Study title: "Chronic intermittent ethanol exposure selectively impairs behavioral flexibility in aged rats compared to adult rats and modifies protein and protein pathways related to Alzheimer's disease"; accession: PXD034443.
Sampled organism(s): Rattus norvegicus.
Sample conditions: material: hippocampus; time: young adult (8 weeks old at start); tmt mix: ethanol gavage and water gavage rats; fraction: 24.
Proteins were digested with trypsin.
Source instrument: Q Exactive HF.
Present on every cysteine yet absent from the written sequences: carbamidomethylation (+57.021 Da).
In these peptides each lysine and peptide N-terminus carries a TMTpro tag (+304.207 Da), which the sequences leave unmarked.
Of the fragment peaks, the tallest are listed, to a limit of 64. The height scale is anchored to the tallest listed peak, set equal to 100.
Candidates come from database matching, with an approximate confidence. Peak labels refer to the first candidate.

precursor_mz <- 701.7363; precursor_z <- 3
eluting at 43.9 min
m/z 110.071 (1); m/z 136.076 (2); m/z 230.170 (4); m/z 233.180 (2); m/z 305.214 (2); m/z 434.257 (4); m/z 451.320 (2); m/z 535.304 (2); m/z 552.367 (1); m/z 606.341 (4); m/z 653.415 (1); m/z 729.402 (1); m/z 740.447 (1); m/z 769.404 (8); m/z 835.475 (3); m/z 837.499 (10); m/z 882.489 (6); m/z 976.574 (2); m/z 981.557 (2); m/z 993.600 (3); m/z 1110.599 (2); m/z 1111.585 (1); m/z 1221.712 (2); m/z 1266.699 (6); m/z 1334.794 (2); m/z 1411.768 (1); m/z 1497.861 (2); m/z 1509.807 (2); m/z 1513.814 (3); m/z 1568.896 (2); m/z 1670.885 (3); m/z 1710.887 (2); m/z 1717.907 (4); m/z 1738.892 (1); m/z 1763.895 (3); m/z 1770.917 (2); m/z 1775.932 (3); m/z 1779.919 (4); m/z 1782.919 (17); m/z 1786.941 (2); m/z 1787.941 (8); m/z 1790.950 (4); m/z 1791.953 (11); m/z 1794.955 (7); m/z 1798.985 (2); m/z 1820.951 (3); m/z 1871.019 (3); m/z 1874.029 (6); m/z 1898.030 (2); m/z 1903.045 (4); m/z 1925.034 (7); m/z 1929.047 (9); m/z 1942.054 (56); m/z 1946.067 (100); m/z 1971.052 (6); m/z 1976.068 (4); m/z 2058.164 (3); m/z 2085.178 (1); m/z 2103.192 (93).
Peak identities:
* 451.32 = y1 +K
* 552.37 = y2 +T
* 653.42 = y3 +T
* 740.45 = y4 +S
* 837.50 = y5 +P
* 993.60 = y6 +R
* 1221.71 = y8 +VE
* 1334.79 = y9 +I
* 1497.86 = y10 +Y
* 1568.90 = y11 +A
* 835.48 = y12²⁺ +T
* 434.26 = b1 +E
* 535.30 = b2 +T
* 606.34 = b3 +A
* 769.40 = b4 +Y
* 882.49 = b5 +I
* 981.56 = b6 +V
* 1110.60 = b7 +E
* 1266.70 = b8 +R
* 976.57 = y6-NH3
* 2103.19 = prec
* 136.08 = Imm-Y
* 305.21 = intact tag
Peptide call: ETAYIVERPSTTK, fairly confident, 90%
Formula: C81[13C]14H157N19[15N]4O29 | Calculated mass: 2102.1869 Da | Precursor error: +0.1 ppm | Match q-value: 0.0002 | Order taken from the database: none